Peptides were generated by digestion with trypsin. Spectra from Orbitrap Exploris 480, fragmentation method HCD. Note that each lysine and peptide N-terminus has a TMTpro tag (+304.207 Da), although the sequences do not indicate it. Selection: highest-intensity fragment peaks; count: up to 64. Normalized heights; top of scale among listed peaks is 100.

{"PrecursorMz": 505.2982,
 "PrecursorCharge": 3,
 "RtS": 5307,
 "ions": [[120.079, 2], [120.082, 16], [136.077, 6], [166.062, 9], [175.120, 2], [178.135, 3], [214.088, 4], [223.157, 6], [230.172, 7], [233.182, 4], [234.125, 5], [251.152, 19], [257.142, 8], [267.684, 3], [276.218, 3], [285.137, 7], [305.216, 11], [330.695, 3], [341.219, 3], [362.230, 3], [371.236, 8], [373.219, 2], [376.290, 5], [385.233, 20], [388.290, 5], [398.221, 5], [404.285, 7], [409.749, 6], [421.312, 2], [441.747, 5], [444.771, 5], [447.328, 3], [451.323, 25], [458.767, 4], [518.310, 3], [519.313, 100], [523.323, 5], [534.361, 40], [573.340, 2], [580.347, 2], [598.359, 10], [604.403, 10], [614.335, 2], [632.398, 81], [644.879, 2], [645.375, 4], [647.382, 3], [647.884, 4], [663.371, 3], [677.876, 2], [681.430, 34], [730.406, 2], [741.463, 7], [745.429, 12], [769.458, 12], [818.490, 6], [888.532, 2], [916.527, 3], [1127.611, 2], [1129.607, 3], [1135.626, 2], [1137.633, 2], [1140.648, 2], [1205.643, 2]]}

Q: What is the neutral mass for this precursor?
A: 1512.873 Da = 3 × (m/z − 1.00728).

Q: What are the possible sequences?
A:
1. VDLHFM(+15.99)K [99%]

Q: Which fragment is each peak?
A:
- y1, 451.323
- y2, 598.359
- y3, 745.429
- y3++, 373.219
- y4++, 441.747
- b1, 404.285
- b2, 519.313
- b3, 632.398
- b4, 769.458
- b4++, 385.233
- b5, 916.527
- b5++, 458.767
- y2-CH4SO, 534.361
- y2-H2O, 580.347
- y3-CH4SO, 681.430
- y3-CH4SO++, 341.219
- y4-CH4SO, 818.490
- y4-CH4SO++, 409.749
- a1, 376.290
- a3, 604.403
- a4, 741.463
- a5, 888.532
- LH-CO internal, 223.157
- LH internal, 251.152
- HF-CO internal, 257.142
- HF internal, 285.137
- LHF internal, 398.221
- Imm-F, 120.082
- tag ion, 305.216